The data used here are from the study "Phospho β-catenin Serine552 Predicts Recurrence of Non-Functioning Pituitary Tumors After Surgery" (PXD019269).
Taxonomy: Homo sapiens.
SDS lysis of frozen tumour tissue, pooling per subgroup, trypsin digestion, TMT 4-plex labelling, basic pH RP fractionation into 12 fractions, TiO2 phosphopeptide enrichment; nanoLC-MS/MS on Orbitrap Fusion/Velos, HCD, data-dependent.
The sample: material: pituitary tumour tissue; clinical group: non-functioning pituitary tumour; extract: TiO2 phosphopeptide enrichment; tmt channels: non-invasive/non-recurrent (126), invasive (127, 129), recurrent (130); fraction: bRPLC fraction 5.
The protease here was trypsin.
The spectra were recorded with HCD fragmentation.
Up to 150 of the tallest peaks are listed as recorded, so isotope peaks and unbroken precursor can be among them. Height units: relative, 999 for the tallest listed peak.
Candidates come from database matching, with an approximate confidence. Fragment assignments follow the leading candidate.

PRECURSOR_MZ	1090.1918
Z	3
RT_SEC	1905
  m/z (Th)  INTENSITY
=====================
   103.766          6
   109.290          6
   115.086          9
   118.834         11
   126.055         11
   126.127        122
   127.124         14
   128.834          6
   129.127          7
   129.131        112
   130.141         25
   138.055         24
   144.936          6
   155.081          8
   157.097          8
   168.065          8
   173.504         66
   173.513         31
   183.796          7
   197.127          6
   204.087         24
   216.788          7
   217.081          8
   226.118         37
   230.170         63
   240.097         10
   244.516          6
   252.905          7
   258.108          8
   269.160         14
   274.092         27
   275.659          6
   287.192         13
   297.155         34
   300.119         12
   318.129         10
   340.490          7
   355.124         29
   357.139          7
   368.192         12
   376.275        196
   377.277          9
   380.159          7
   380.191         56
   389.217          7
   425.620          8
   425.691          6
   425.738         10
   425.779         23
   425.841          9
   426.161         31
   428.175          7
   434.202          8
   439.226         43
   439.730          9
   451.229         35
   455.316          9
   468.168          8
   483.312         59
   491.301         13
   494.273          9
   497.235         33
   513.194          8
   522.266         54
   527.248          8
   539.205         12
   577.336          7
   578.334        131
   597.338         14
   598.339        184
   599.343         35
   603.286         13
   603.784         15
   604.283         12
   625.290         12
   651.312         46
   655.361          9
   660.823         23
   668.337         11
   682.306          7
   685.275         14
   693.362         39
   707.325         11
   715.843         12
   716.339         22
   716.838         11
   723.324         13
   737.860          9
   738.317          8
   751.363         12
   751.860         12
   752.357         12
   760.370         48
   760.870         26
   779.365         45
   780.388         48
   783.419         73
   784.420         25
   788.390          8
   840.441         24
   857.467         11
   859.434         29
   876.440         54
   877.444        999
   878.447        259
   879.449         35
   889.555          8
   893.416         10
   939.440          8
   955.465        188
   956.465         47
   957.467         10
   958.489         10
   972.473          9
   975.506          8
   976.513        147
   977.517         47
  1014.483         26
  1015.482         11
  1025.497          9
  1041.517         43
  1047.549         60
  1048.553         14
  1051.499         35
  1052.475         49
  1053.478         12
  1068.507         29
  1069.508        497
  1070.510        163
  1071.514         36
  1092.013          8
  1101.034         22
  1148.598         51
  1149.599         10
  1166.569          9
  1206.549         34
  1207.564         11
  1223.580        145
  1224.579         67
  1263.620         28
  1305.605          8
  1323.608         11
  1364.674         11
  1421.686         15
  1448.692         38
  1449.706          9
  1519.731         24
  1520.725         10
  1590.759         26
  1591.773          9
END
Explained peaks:
376.275: y1
491.301: y2
578.334: y3
693.362: y4
780.388: y5
877.444: y6
439.226: y6++
976.513: y7
1047.549: y8
1148.598: y9
1263.620: y10
1364.674: y11
1421.686: y12
287.192: b1
483.312: b3
598.339: b4
655.361: b5
783.419: b6
840.441: b7
955.465: b8
1069.508: b9
1166.569: b10
1223.580: b11
1448.692: b13
1519.731: b14
1590.759: b15
859.434: y6-H2O
1014.483: y18-H2O++
1092.013: y20-NH3++
1051.499: b9-H2O
1052.475: b9-NH3
1206.549: b11-NH3
455.316: a3
1041.517: a9
155.081: internal-PG
197.127: internal-PV
217.081: internal-TD
226.118: internal-PQ
240.097: internal-EQ-H2O
258.108: internal-EQ
297.155: internal-PQA
300.119: internal-PSD
318.129: internal-TDT
368.192: internal-PQAA
380.191: internal-PGPQ
451.229: internal-PGPQA
497.235: internal-PVDGQ
522.266: internal-PGPQAA
625.290: internal-PQAAEQ
230.170: whole tag
126.127: tag reporter
127.124: tag reporter
129.127: tag reporter
129.131: tag reporter
130.141: tag reporter
377.277: y1 iso1
439.730: y6++ iso1
599.343: b4 iso1
784.420: b6 iso1
878.447: y6 iso1
879.449: y6 iso2
956.465: b8 iso1
957.467: b8 iso2
977.517: y7 iso1
1048.553: y8 iso1
1053.478: b9-NH3 iso1
1070.510: b9 iso1
1071.514: b9 iso2
1149.599: y9 iso1
1224.579: b11 iso1
1449.706: b13 iso1
1520.725: b14 iso1
1591.773: b15 iso1
Leading candidate: [+229.1629]-GPVDGQGDNPGPQAAEQGTDTAVPSDSDK[+229.1629]
Probability: 0.99
Chemical formula: C129[13C]8H216N36[15N]2O54 | Precursor error: +0.1 ppm | Matched intensity: 81% | Bond coverage: 25 of 28 | Organism: Homo sapiens | Measured neutral mass: 3267.554 Da | Peptide ends: one end was not made by the enzyme | Order taken from the database: P2-V3, P12-Q13, E16-Q17